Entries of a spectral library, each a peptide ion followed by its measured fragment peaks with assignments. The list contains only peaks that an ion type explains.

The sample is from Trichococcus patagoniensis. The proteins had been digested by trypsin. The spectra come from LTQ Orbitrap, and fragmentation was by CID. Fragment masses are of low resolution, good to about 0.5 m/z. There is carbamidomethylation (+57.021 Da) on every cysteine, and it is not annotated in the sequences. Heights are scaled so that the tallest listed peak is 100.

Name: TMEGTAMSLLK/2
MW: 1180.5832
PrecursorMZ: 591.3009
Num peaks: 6
373.3 12 y3
520.1 15 b5
573.3 100 b6-H2O
582.1 81 prec-H2O^2+
820.3 11 y8
949.3 98 y9
ID confidence: high, 90%

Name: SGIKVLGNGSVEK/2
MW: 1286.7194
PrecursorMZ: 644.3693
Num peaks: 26
386.1 5 b4
457.2 3 a5
462.2 2 y4
467.3 10 b5-H2O
485.2 25 b5
486.2 2 b5 iso1
516.0 27 y10^2+
570.2 4 a6
572.4 8 y11^2+
598.2 32 b6
599.4 3 b6 iso1
635.2 17 prec-H2O^2+
655.3 4 b7
690.3 59 y7
691.3 7 y7 iso1
769.4 3 b8
785.4 2 y8-H2O
786.3 3 y8-NH3
803.3 100 y8
804.4 14 y8 iso1
902.3 75 y9
903.4 12 y9 iso1
913.5 2 b10
1012.4 13 b11
1030.6 10 y10
1031.6 3 y10 iso1
ID confidence: very high, 99%

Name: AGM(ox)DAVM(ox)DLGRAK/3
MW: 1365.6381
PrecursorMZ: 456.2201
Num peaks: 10
391.0 6 b4
412.0 13 b8^2+
413.6 71 y11^3+
431.4 8 y4
489.0 11 y9^2+
546.3 100 y10^2+
561.2 5 b6
619.7 88 y11^2+
648.3 91 y12^2+
659.3 6 y6
ID confidence: very high, 99%

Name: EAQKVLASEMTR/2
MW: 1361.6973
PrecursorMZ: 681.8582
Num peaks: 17
517.8 3 y9^2+
538.4 8 b5-H2O
556.2 9 b5
623.2 8 y5
624.2 2 y5 iso1
651.5 3 b6-H2O
669.4 4 b6
673.0 100 prec-H2O^2+
694.4 11 y6
695.2 2 y6 iso1
740.5 3 b7
807.4 34 y7
906.3 24 y8
907.4 3 y8 iso1
1034.4 7 y9
1035.6 1 y9 iso1
1087.4 2 b10
ID confidence: very high, 99%

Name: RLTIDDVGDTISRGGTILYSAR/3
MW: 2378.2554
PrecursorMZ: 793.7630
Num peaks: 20
599.3 17 b5
647.3 2 y12^2+
698.0 100 y13^2+
714.3 32 b6
715.4 15 b6 iso1
755.4 3 y14^2+
813.5 5 b7
833.7 63 y16^2+
891.3 49 y17^2+
937.5 7 y9
942.5 12 b18^2+
968.4 7 b9-NH3
985.3 38 b9
986.3 12 b9 iso1
1024.1 9 b19^2+
1055.8 6 y20^2+
1067.8 5 b20^2+
1086.4 4 b10
1103.3 9 b21^2+ or y21-H2O^2+
1112.2 8 y21^2+
ID confidence: very high, 99%

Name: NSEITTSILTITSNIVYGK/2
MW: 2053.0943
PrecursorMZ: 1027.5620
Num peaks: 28
367.2 17 y3
466.1 14 y4
628.0 8 b6-H2O
693.3 19 y6
780.3 38 y7
781.3 10 y7 iso1
846.2 18 b8
881.3 100 y8
882.2 39 y8 iso1
959.3 32 b9
960.3 10 b9 iso1
994.4 37 y9
995.5 13 y9 iso1
1043.3 7 b10-NH3
1060.3 10 b10
1095.4 53 y10
1096.3 39 y10 iso1
1155.5 37 b11-H2O
1208.3 52 y11
1256.6 13 b12-H2O
1408.5 18 y13
1409.4 10 y13 iso1
1610.7 20 y15
1611.7 9 y15 iso1
1687.5 56 b16
1833.7 16 b17-NH3
1850.6 43 b17
1851.7 40 b17 iso1
ID confidence: very high, 99%